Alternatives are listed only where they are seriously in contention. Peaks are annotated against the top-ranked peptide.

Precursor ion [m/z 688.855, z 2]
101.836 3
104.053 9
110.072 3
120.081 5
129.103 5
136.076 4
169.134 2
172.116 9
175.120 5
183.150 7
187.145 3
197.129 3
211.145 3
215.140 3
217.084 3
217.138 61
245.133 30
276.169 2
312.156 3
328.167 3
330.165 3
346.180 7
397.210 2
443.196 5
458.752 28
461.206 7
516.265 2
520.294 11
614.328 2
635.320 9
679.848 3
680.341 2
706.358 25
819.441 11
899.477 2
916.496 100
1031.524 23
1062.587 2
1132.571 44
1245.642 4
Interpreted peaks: y1 (175.120) | y2 (276.169) | y4 (520.294) | y5 (635.320) | y6 (706.358) | y7 (819.441) | y8 (916.496) | y8++ (458.752) | y9 (1031.524) | y9++ (516.265) | y10 (1132.571) | b2 (245.133) | b3 (346.180) | b4 (461.206) | y8-NH3 (899.477) | y11-H2O++ (614.328) | b3-H2O (328.167) | b4-H2O (443.196) | a2 (217.138) | parent-H2O++ (679.848) | parent-NH3++ (680.341) | internal-PI-CO (183.150) | internal-LT-CO (187.145) | internal-LT-H2O (197.129) | internal-PI (211.145) | internal-LT (215.140) | internal-TD (217.084) | internal-LTD-H2O (312.156) | internal-LTD (330.165) | internal-DPIA (397.210) | immonium M (104.053)
Possible sequences:
#1 MLTDPIADMLTR (confidence 0.99)
PTMs: none
Theoretical neutral mass: 1375.6840 Da
Matched intensity: 92%
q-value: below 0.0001
Protein match: Small ribosomal subunit protein uS8 (rpsH, Q72CG6)
Organism: Nitratidesulfovibrio vulgaris
Order taken from the database: M1-L2, M9-L10

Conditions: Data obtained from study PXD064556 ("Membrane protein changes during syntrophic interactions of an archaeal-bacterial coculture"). Species listed for the study: Nitratidesulfovibrio vulgaris str. Hildenborough and Methanococcus maripaludis S2. Experimental condition: material: whole cells; medium: CCMA medium, anaerobic, 37 °C; time: stationary phase. The peptides come from proteins digested with trypsin. Fragmentation was carried out by HCD, with Orbitrap Exploris 480 as the instrument.